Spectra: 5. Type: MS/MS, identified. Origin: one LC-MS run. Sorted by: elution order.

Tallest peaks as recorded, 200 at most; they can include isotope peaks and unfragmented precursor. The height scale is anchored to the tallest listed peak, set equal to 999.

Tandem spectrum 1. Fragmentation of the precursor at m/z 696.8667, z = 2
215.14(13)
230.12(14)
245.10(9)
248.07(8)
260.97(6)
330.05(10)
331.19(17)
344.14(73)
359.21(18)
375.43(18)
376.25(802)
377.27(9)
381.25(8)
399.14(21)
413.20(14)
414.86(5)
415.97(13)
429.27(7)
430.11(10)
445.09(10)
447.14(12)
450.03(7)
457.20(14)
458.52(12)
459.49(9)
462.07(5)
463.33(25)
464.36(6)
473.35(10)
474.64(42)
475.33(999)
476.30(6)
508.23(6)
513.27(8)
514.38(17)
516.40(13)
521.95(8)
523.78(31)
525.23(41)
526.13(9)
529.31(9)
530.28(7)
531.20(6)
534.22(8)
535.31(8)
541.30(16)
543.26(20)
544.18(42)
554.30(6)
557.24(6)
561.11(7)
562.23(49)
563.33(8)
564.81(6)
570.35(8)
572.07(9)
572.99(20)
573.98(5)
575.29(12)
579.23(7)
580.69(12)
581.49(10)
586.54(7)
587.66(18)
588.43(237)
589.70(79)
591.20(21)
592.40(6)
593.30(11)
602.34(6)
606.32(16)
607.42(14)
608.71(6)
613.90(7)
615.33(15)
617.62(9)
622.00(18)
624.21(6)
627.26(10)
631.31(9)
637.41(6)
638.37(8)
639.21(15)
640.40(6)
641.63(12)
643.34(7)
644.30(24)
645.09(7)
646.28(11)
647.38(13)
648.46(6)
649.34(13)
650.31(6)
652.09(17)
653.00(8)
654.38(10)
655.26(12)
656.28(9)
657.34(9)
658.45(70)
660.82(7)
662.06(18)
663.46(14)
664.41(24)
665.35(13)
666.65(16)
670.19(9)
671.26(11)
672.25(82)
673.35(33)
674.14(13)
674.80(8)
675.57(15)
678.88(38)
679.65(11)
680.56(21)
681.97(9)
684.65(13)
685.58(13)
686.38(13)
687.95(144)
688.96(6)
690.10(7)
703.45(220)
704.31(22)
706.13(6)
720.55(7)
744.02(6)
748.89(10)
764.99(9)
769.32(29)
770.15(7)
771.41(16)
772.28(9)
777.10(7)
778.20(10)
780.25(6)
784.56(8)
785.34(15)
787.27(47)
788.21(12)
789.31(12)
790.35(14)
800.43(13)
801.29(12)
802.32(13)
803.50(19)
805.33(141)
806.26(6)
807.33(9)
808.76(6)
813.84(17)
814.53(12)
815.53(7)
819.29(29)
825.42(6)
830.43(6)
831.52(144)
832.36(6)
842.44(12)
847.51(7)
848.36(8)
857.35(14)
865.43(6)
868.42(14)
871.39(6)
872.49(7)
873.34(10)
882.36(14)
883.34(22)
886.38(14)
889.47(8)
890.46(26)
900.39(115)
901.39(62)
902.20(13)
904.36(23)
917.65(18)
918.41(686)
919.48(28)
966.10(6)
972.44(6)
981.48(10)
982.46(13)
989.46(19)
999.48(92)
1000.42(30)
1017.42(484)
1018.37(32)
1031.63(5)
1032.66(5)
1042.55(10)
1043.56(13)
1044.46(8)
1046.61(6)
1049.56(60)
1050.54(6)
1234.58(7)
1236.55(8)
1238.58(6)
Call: VDEMSQDIVK[TMT6plex]
Estimated probability: 99%
What each peak is: 475.33 (y2) | 376.25 (y1) | 918.41 (b8 or y6) | 1017.42 (b9) | 588.43 (y3) | 703.45 (y4) | 687.95 (parent-H2O++) | 831.52 (y5) | 805.33 (b7) | 900.39 (b8-H2O) | 999.48 (b9-H2O) | 672.25 (b6-H2O) | 344.14 (b3) | 1049.56 (y7) | 562.23 (b5) | 787.27 (b7-H2O) | 544.18 (b5-H2O) | 525.23 (y7++) | 1018.37 (b9 M+1) | 890.46 (a8) | 704.31 (y4 M+1) | 788.21 (b7-H2O M+1) | 377.27 (y1 M+1) | 563.33 (b5 M+1) | 806.26 (b7 M+1) | 1050.54 (y7 M+1) | 832.36 (y5 M+1) | 476.30 (y2 M+1)

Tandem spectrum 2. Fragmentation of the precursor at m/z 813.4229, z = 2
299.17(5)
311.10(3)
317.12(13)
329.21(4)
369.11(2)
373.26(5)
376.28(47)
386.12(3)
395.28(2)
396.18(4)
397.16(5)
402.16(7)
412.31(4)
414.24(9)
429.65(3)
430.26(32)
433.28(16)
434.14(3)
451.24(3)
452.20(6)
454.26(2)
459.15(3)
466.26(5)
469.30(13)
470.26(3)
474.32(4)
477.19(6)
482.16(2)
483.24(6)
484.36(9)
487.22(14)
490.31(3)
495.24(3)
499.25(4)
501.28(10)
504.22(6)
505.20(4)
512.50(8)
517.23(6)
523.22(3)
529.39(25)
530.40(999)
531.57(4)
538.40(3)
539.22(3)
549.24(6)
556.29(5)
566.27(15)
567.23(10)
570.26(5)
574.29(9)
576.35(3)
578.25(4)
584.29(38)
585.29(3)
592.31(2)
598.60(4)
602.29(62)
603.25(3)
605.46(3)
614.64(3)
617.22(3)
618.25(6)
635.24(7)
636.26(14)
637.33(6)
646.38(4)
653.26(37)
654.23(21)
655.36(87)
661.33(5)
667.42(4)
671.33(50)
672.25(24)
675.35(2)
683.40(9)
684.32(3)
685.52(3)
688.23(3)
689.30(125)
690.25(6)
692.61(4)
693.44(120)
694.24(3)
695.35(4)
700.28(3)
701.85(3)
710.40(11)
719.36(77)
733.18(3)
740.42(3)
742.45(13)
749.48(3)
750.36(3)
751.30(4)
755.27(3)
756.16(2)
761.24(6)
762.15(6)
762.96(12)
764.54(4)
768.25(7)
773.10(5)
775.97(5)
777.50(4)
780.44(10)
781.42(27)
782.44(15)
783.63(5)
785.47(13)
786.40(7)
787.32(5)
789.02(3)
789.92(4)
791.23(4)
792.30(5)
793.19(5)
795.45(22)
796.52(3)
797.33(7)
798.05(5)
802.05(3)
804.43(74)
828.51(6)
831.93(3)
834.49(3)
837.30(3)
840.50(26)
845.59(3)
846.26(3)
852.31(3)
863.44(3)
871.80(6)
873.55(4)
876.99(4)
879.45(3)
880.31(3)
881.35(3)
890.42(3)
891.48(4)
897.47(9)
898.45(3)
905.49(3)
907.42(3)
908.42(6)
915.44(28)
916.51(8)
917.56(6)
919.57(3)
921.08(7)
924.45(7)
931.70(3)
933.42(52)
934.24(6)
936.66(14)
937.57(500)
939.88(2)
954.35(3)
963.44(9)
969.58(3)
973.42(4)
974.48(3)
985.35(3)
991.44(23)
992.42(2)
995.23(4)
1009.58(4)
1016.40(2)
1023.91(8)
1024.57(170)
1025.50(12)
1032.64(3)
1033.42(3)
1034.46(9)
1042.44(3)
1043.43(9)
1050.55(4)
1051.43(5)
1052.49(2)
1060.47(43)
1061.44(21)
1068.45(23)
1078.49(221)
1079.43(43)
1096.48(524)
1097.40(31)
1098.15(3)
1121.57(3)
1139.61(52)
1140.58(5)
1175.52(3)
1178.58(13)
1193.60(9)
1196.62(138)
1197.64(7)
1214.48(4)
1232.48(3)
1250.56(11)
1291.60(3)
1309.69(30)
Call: TSQLGDSPFYPGK[TMT6plex]
Estimated probability: 99%
What each peak is: 530.40 (y3) | 1096.48 (b10) | 937.57 (y6) | 1078.49 (b10-H2O) | 1024.57 (y7) | 1196.62 (y9) | 689.30 (b7) | 693.44 (y4) | 655.36 (y10++) | 719.36 (y11++) | 804.43 (parent-H2O++) | 602.29 (b6) | 933.42 (b9) | 1139.61 (y8) | 671.33 (b7-H2O) | 376.28 (y1) | 584.29 (b6-H2O) | 430.26 (b4) | 1097.40 (b10 M+1) | 1309.69 (y10) | 915.44 (b9-H2O) | 840.50 (y5) | 1068.45 (a10) | 1025.50 (y7 M+1) | 916.51 (b9-H2O M+1) | 1197.64 (y9 M+1) | 934.24 (b9 M+1) | 690.25 (b7 M+1) | 1140.58 (y8 M+1) | 531.57 (y3 M+1) | 603.25 (b6 M+1) | 585.29 (b6-H2O M+1) | 694.24 (y4 M+1)

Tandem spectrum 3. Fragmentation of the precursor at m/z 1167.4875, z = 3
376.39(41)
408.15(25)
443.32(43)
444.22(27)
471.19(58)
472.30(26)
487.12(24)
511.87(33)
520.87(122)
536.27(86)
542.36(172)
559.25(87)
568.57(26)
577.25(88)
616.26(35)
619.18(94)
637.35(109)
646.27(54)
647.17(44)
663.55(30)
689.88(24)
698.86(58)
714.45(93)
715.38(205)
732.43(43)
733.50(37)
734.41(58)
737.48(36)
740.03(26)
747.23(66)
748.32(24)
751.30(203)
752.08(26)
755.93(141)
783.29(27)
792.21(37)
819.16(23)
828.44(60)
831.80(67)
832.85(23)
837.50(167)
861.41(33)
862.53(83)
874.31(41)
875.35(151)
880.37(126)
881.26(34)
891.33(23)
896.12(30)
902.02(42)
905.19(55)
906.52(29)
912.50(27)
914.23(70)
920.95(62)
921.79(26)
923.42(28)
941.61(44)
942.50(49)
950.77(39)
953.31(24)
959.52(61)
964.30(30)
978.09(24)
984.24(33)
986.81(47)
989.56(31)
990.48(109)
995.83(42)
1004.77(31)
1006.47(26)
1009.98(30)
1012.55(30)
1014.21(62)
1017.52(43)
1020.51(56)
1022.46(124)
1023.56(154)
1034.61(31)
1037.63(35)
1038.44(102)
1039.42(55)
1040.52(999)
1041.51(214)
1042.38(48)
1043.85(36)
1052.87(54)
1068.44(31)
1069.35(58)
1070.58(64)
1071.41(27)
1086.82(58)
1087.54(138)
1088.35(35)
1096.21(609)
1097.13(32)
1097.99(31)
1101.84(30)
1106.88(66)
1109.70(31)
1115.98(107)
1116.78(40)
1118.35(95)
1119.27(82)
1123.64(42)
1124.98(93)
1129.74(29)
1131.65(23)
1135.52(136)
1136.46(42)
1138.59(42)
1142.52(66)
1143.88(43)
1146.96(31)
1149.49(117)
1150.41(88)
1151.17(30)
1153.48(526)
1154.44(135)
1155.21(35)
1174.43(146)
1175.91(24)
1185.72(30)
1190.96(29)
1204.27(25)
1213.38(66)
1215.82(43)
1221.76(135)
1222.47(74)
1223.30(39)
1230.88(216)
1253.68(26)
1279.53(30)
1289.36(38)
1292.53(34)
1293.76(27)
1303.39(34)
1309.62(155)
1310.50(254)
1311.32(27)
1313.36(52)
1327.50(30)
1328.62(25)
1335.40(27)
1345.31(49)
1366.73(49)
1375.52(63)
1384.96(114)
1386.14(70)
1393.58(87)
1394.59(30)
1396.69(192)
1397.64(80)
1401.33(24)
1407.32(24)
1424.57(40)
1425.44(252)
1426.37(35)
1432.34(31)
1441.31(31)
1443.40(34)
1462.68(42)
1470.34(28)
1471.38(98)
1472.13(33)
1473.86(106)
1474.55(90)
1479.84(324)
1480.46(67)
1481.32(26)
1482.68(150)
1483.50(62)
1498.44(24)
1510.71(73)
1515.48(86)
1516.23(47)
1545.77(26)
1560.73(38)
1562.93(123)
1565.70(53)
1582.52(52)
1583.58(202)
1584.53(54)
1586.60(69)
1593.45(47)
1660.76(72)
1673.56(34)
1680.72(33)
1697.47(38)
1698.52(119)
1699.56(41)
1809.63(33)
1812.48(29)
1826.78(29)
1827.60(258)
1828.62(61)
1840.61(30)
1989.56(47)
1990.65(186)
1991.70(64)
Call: [TMT6plex]-VN[Deamidated]DGVC[Carbamidomethyl]DC[Carbamidomethyl]C[Carbamidomethyl]DGTDEYNSGVIC[Carbamidomethyl]ENTC[Carbamidomethyl]K[TMT6plex]
Estimated probability: 95%
What each peak is: 1040.52 (y6) | 1096.21 (y17++ or b17++) | 1153.48 (y7) | 1827.60 (b14) | 1310.50 (b9) | 1425.44 (b10) | 1230.88 (b20++) | 1041.51 (y6 M+1) | 715.38 (b5) | 751.30 (y4) | 1583.58 (b12) | 1396.69 (y10) | 1990.65 (b15) | 837.50 (y12++) | 1309.62 (y9) | 875.35 (b6) | 1482.68 (b11) | 1174.43 (b19++) | 755.93 (y11++) | 1135.52 (y7-H2O) | 1154.44 (y7 M+1) | 880.37 (y5) | 1022.46 (y6-H2O) | 1562.93 (b25++) | 520.87 (y6++) | 1698.52 (b13) | 990.48 (b7) | 637.35 (y3) | 1115.98 (b18-H2O++) | 1038.44 (y16++) | 1471.38 (y23++) | 1124.98 (b18++) | 577.25 (y7++) | 1393.58 (y21++) | 559.25 (b3) | 536.27 (y2) | 1397.64 (y10 M+1) | 1510.71 (y11) | 1586.60 (y25++) | 1991.70 (b15 M+1) | 1483.50 (b11 M+1) | 1828.62 (b14 M+1) | 1584.53 (b12 M+1) | 1699.56 (b13 M+1) | 1426.37 (b10 M+1) | 616.26 (b4) | 881.26 (y5 M+1) | 1009.98 (y15++) | 1311.32 (b9 M+1)

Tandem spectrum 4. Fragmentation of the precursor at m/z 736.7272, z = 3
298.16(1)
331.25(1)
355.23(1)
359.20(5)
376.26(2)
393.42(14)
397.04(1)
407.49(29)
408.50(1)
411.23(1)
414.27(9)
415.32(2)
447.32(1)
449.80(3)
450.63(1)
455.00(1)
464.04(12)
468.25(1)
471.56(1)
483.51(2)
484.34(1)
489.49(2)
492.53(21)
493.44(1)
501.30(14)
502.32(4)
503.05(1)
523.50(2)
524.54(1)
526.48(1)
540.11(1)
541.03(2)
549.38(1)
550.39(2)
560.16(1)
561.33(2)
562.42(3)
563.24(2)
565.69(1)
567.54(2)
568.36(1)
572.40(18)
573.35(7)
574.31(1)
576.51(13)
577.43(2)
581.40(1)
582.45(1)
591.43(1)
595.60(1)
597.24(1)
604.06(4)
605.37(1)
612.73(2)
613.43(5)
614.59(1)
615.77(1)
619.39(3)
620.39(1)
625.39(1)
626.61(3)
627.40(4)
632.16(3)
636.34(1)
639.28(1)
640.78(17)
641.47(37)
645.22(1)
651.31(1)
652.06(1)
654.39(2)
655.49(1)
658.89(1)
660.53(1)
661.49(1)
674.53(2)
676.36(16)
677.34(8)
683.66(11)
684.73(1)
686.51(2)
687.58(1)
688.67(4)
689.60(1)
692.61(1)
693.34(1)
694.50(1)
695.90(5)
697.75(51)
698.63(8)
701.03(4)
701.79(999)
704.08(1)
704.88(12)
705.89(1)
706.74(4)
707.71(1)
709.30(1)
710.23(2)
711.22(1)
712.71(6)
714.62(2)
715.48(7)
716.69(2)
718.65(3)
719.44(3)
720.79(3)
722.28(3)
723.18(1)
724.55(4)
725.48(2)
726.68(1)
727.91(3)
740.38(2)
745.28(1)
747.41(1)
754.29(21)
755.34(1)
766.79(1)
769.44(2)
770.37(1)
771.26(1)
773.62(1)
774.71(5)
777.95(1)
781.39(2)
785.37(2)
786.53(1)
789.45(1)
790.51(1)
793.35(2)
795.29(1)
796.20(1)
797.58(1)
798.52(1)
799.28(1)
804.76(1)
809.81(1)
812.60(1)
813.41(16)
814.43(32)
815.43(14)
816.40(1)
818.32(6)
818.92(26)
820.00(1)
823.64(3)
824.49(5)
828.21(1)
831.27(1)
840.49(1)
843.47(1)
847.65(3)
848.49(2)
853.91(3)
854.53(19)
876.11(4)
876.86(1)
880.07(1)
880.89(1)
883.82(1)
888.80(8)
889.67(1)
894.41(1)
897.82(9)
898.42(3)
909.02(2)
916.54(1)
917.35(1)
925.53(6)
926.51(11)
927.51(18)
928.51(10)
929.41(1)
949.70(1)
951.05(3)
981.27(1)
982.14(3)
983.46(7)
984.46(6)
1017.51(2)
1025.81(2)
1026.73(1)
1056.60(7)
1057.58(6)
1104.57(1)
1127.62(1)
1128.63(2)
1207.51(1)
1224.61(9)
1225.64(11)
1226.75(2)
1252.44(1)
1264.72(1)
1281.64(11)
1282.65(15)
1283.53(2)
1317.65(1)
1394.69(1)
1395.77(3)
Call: [TMT6plex]-EPYGHLGPAELLEASPAAR selected as M+1
Estimated probability: 99%
What each peak is: 641.47 (y13++) | 814.43 (y8) | 818.92 (b13++) | 754.29 (b12++) | 492.53 (b7++) | 815.43 (y8 M+1)

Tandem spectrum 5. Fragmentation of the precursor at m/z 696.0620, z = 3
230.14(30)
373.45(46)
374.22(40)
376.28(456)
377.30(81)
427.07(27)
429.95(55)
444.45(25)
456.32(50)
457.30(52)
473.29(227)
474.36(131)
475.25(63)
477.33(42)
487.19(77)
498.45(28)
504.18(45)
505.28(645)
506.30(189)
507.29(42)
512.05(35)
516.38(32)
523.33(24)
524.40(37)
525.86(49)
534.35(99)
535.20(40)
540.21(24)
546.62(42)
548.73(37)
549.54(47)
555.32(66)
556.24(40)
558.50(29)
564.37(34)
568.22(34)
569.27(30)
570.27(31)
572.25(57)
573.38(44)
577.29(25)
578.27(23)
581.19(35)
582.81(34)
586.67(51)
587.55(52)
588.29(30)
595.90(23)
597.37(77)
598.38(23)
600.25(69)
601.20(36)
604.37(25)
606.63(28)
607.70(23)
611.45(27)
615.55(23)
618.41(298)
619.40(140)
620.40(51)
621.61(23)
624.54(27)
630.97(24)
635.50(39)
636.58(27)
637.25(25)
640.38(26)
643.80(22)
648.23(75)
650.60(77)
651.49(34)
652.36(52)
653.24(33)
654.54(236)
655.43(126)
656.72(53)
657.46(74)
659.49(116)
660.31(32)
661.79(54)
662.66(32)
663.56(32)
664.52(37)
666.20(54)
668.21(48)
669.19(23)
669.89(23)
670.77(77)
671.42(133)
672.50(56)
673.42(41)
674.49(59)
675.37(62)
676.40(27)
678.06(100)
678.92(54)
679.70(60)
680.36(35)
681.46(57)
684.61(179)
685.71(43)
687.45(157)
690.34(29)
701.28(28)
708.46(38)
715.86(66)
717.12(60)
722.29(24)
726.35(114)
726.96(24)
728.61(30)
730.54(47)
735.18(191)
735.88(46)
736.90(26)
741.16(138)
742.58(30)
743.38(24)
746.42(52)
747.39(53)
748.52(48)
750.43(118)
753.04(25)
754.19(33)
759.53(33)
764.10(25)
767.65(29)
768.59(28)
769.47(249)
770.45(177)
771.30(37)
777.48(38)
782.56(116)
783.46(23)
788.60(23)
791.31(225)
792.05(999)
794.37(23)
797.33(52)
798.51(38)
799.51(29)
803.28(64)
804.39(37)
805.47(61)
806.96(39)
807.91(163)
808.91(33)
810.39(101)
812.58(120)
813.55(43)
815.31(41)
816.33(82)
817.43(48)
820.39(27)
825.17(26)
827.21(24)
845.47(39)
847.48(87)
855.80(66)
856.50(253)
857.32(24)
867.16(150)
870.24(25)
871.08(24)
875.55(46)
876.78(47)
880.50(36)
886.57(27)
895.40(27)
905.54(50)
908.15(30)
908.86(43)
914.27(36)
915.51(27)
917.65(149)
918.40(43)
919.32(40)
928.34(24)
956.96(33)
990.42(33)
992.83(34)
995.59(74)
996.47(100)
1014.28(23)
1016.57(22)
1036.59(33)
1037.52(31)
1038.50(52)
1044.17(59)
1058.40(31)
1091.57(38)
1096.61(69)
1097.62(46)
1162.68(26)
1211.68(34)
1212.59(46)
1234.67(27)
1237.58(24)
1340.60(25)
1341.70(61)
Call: [TMT6plex]-LLVVDPETDEQLQ[Deamidated]K[TMT6plex]
Estimated probability: 98%
What each peak is: 505.28 (y2) | 376.28 (y1) | 618.41 (y3) | 769.47 (b5) | 654.54 (b4) | 791.31 (b12++) | 735.18 (b11++) | 506.30 (y2 M+1) | 619.40 (y3 M+1) | 655.43 (b4 M+1) | 659.49 (y9++) | 782.56 (b12-H2O++) | 726.35 (b11-H2O++ or b11-NH3++) | 816.33 (y12++) | 377.30 (y1 M+1) | 995.59 (b7) | 1096.61 (b8) | 746.42 (y4) | 456.32 (b2) | 875.55 (y5) | 1097.62 (b8 M+1) | 1091.57 (y7) | 1211.68 (b9)

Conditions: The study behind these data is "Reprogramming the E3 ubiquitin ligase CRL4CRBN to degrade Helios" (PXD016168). The sample is from Homo sapiens. Sample conditions: run type: fraction series; strain: Jurkat; material: cells; health: T-cell acute lymphoblastic leukemia cell line; time: 4 hours; tmt channels: vehicle (DMSO) x3, ALV1 1 µM, ALV2 1 µM; fraction: 2. Proteolytic enzyme: trypsin. Acquisition: CID on Orbitrap Fusion Lumos. Low-resolution MS/MS; allow 0.5 m/z on fragment masses.